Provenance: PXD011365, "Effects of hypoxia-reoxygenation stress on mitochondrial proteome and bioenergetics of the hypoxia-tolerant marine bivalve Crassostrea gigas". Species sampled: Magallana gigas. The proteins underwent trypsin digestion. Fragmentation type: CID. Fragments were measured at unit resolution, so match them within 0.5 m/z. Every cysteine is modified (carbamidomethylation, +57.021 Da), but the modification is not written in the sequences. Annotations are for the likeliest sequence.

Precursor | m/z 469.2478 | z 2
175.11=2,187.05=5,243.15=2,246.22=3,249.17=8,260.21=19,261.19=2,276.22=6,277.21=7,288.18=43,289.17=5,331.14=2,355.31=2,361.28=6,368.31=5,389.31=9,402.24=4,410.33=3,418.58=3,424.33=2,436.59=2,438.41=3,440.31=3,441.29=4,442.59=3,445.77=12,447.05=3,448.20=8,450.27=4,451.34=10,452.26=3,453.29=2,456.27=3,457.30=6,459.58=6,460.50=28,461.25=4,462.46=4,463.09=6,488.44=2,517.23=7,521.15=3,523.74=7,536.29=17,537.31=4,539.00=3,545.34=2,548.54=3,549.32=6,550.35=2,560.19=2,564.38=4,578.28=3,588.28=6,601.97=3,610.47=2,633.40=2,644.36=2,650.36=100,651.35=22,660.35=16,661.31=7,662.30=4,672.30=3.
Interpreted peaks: y1 +R 175.11, y2 +T 276.22, y3 +L 389.31, y4 +F 536.29, y5 +N 650.36, b2 +TW 288.18, b3 +N 402.24, b4 +F 549.32, y5-NH3 633.40, b5-H2O 644.36, a2 260.21, prec-H2O++ 460.50, y4 iso1 537.31, b4 iso1 550.35, y5 iso1 651.35
Likeliest peptide: TWNFLTR (0.99)
Mods: none
Monoisotopic mass: 936.4818 Da
Precursor error: -0.7 ppm
Intensity explained: 55%
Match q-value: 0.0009
Species: Magallana gigas
Precursor neutral mass: 936.481 Da
Residues whose order the peaks leave open: T1-W2